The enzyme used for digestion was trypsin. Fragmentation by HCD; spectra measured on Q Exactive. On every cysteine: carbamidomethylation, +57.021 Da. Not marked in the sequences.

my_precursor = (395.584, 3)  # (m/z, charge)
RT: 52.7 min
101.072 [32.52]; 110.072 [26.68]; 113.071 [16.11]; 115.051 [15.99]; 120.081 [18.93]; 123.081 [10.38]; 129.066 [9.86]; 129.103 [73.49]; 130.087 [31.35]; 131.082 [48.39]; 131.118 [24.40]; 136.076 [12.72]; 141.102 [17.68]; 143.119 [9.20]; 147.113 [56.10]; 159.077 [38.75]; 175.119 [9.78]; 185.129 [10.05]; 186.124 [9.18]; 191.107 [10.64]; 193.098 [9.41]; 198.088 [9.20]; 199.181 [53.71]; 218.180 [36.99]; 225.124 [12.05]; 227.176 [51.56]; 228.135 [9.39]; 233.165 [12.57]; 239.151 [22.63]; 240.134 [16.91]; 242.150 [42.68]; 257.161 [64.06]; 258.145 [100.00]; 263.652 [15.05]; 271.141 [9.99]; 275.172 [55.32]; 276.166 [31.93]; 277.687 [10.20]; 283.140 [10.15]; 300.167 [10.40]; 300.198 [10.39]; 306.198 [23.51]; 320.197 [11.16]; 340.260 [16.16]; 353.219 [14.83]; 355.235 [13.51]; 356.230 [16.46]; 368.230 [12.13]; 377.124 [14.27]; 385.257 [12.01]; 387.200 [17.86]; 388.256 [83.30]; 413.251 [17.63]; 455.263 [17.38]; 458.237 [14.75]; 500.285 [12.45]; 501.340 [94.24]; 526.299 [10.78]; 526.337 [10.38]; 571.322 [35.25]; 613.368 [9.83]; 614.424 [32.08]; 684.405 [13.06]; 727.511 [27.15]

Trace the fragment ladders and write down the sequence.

The precursor sits at m/z 395.584 with charge 3+, so the neutral mass is 1183.730 Da.

y series, reading in from the C-terminus, initial value water plus a proton (19.018):
y1 147.113: +128.095 = K
y2 275.172: +128.059 = Q
y3 388.256: +113.084 = L/I
y4 501.340: +113.084 = L/I
y5 614.424: +113.084 = L/I
y6 727.511: +113.087 = L/I
Interval from the last y ion to the full peptide (MH+): 457.23 = a stretch that the mass alone does not identify

b series, read from the N-terminus, beginning at a proton (1.007):
b2 159.077: +158.070 = a gap that may be A + S, or G + T (this step gives no order)
b4 458.237: +299.160 = a gap that may be L/I + W (this step gives no order)
b5 571.322: +113.085 = L/I
b6 684.405: +113.083 = L/I

Partial sequence: <158.070><299.160>LLLLQK. Each L may be isoleucine.

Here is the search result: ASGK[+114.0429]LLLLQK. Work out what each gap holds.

158.070: AS, 158.069 by calculation
299.160: GK[+114.0429], 299.159 by calculation
Calculated mass 1183.729 Da; observed 1183.730 Da.

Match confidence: 0.99
Annotation: 258.15 -> y(2)-17, 501.34 -> y(4), 388.26 -> y(3), 129.10 -> y(1)-18, 257.16 -> y(2)-18, 147.11 -> y(1), 275.17 -> y(2), 131.08 -> a(2), 159.08 -> b(2), 571.32 -> b(5), 101.07 -> imm. Q, 614.42 -> y(5), 130.09 -> y(1)-17, 727.51 -> y(6), 387.20 -> internal SGK[+114.0429], 413.25 -> internal GK[+114.0429]L, 340.26 -> internal LLL, 458.24 -> b(4), 355.24 -> internal LLQ, 684.41 -> b(6), 500.29 -> internal SGK[+114.0429]L, 526.34 -> internal GK[+114.0429]LL, 198.09 -> b(3)-18